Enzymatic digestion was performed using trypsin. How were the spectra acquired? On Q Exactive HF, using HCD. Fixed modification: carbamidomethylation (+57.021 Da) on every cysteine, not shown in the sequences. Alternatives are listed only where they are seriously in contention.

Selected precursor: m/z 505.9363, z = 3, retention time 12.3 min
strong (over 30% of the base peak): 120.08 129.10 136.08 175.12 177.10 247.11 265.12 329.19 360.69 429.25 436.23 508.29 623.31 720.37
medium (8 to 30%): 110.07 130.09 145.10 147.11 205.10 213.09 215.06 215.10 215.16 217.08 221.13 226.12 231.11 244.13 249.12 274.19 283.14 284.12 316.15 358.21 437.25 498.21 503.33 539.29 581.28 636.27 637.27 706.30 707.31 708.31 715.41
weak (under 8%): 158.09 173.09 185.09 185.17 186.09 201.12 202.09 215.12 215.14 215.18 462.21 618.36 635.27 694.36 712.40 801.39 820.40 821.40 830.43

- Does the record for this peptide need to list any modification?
  No modification to report.

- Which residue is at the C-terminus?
  Lysine (K).

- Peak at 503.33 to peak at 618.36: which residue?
  It works out to 115.03, which fits aspartate (D) (residue mass 115.03).

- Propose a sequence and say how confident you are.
  * RPAVDFDPDSLRK (0.99)

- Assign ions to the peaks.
  - 147.11: y1
- 503.33: y4
- 618.36: y5
- 715.41: y6
- 358.21: y6 2+
- 539.29: b5
- 801.39: b7
- 129.10: y1-H2O
- 130.09: y1-NH3
- 623.31: y11-NH3 2+
- 120.08: immonium F

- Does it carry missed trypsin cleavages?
  Cleavage was missed after R12, for a total of 1.